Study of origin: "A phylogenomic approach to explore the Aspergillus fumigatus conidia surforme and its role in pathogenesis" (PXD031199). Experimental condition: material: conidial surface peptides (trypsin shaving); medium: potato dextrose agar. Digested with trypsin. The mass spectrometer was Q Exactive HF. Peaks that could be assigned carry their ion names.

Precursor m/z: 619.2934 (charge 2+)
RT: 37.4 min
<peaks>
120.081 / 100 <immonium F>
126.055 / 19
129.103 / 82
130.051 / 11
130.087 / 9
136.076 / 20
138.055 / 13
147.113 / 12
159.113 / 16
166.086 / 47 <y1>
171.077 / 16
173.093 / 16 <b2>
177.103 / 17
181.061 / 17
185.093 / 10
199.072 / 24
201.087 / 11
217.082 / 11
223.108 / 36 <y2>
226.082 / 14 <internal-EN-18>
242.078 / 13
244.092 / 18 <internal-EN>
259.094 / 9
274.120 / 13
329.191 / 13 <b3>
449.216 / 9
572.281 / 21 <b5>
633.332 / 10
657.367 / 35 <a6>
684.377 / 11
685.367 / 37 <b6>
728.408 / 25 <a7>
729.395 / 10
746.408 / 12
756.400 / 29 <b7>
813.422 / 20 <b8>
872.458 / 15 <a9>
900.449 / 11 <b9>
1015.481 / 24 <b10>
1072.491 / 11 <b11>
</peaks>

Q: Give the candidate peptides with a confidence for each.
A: TARENLAGSDGF [near certain]

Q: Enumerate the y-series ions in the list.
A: y1 and y2.

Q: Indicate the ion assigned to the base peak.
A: The peak at m/z 120.081 is the ion immonium F, which here means the immonium ion of phenylalanine.